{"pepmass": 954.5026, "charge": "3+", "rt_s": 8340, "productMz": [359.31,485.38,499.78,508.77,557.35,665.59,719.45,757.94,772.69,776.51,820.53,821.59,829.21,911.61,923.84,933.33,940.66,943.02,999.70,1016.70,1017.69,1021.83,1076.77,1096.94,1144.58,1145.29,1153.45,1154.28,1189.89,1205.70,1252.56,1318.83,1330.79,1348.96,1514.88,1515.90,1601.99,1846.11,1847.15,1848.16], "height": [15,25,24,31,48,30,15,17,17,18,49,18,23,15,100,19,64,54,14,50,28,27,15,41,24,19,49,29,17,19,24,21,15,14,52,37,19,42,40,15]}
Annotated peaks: [(359.31, "y(3) +PDK"), (557.35, "y(5) +PT"), (1076.77, "y(9)"), (1205.70, "y(10) +E"), (1318.83, "y(11) +L"), (1514.88, "y(13) +PV"), (757.94, "y(13)++"), (1601.99, "y(14) +S"), (1846.11, "y(16) +PF"), (923.84, "y(16)++"), (1021.83, "y(18)++ +PV"), (485.38, "b(4)"), (719.45, "b(6) +PH"), (820.53, "b(7) +T"), (1016.70, "b(9) +PV"), (508.77, "b(9)++"), (772.69, "b(14)++"), (829.21, "b(15)++ +L"), (1096.94, "b(19)++"), (1153.45, "b(20)++ +L"), (1252.56, "b(22)++ +PT"), (999.70, "b(9)-NH3"), (1330.79, "b(12)-NH3"), (665.59, "b(12)-H2O++"), (821.59, "b(7) M+1"), (1017.69, "b(9) M+1"), (1515.90, "y(13) M+1"), (1847.15, "y(16) M+1")]
Top hit: [Carbamyl]-RITAPHTPVPFSPVLEDQYLPTPDK - 0.85
PTMs: carbamylation on the N-terminus
Formula: C131H201N33O39
Mass error: +3.5 ppm
Intensity explained: 74%
Cleavages seen: 12 of 24
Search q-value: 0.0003
Protein: Acetoin:2,6-dichlorophenolindophenol oxidoreductase subunit beta (acoB, O34591)
Species: Bacillus subtilis
Order not shown by the fragments: R1-A4, P5-H6, P8-V9, P10-F11, P13-V14, D17-Y19, P21-T22, P23-K25

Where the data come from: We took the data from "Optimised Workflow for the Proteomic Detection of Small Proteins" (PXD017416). This sample is of Bacillus subtilis subsp. subtilis str. 168 origin. Protease used: trypsin. Fragmentation = CID. Expect fragment mass errors of up to 0.5 m/z.